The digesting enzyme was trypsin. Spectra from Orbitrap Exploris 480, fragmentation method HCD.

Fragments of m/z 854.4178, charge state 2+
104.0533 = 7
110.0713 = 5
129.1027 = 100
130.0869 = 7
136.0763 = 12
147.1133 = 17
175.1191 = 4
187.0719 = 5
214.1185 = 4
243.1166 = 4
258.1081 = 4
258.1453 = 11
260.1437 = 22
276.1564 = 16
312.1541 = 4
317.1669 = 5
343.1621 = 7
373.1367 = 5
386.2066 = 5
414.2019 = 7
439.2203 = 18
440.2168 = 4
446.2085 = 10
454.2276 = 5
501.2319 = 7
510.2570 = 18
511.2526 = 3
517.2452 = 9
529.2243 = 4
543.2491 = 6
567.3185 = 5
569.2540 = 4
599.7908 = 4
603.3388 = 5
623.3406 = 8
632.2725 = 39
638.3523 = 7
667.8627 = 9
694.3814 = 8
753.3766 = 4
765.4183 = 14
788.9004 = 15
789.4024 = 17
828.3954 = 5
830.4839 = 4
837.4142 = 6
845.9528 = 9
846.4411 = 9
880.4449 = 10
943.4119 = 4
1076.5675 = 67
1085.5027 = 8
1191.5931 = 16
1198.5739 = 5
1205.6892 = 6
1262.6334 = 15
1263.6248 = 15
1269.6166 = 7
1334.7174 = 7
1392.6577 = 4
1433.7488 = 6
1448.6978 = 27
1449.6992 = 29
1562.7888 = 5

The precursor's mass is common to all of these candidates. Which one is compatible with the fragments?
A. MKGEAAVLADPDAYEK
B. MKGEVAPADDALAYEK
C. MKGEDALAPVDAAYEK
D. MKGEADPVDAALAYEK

It is D, MKGEADPVDAALAYEK.

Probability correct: 99%
Marked peaks: y1 147.11; y2 276.16; y3 439.22; y4 510.26; y5 623.34; y6 694.38; y7 765.42; y8 880.44; y10 1076.57; y11 1191.59; y12 1262.63; y14 1448.70; y15^2 788.90; b2 260.14; b3 317.17; b4 446.21; b5 517.25; b6 632.27; b8 828.40; b11 1085.50; b11^2 543.25; b12 1198.57; b12^2 599.79; b13 1269.62; y1-18 129.10; y1-17 130.09; y2-18 258.15; b2-17 243.12; int(GE) 187.07; int(GEA) 258.11; int(DPV) 312.15; int(GEAD) 373.14; int(KGEA) 386.21; int(PVDAA) 454.23; int(PVDAAL) 567.32; immonium M 104.05; immonium Y 136.08; y15^2+i 789.40; y14+i 1449.70